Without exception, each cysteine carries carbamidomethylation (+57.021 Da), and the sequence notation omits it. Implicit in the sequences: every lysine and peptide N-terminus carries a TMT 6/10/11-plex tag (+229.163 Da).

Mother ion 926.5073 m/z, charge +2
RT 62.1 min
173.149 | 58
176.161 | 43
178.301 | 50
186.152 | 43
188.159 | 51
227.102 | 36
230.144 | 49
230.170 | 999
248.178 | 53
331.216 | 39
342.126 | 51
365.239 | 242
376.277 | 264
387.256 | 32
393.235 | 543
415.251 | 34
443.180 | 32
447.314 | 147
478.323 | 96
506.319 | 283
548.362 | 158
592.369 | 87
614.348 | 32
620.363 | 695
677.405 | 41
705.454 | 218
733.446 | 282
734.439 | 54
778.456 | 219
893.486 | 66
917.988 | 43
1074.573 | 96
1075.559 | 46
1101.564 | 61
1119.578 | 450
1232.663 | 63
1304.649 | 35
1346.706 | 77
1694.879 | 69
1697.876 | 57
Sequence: YINLPEDTETAK
Posterior probability: 99%
PTMs: only the fixed ones; Error: -1.7 ppm; Share of listed intensity explained: 86%; Cleavages seen: 10 of 11; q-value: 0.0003; Neutral mass: 1851.000 Da; Residues the ladder does not order: P5-E6
Assignments: 376.277 [y1], 447.314 [y2], 548.362 [y3], 677.405 [y4], 778.456 [y5], 893.486 [y6], 1119.578 [y8], 1232.663 [y9], 1346.706 [y10], 393.235 [b1], 506.319 [b2], 620.363 [b3], 733.446 [b4], 1074.573 [b7], 1101.564 [y8-H2O], 365.239 [a1], 478.323 [a2], 592.369 [a3], 705.454 [a4], 227.102 [int PE], 443.180 [int PEDT], 230.170 [intact tag]

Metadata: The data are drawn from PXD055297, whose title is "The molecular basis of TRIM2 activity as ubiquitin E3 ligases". Species in the dataset: Homo sapiens and Mus musculus. Sample details: method: TMT isobaric labelling, high pH reversed-phase fractionation, nanoLC-MS/MS DDA; fraction: fraction 11. The proteins had been digested by trypsin. Fragmentation mode: HCD.